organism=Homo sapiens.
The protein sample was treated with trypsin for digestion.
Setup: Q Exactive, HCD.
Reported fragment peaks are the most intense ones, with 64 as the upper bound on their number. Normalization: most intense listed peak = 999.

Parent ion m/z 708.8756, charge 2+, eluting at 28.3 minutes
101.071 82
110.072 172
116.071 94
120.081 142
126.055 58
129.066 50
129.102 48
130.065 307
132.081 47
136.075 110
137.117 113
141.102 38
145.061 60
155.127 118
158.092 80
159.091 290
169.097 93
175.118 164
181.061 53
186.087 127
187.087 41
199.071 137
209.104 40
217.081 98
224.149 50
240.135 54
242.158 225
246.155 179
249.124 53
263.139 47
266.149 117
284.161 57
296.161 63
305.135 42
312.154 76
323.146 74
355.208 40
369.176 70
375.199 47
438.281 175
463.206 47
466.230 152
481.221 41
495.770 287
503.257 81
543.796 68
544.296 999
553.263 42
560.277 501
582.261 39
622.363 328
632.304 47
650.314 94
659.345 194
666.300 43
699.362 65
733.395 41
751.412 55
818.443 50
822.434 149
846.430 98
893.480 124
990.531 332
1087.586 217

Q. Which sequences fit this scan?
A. ESLPPAAEPSPVSK[Label:13C(6)15N(2)]
Reliability: 99%
Also possible: none

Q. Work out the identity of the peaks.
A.
y1: 155.127
y2: 242.158
y4: 438.281
y6: 622.363
y7: 751.412
y9: 893.480
y10: 990.531
y10++: 495.770
y11: 1087.586
y11++: 544.296
b2: 217.081
y1-H2O: 137.117
y2-H2O: 224.149
y7-H2O: 733.395
b2-H2O: 199.071
b3-H2O: 312.154
internal PA-CO: 141.102
internal PA: 169.097
internal PAA: 240.135
internal PPA: 266.149
internal SPV: 284.161
internal PAAE: 369.176
internal PPAAE: 466.230
internal PAAEPS: 553.263

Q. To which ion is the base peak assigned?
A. The peak at m/z 544.296 is the ion y11++, which here means the last 11 residues (PPAAEPSPVSK), charge 2+.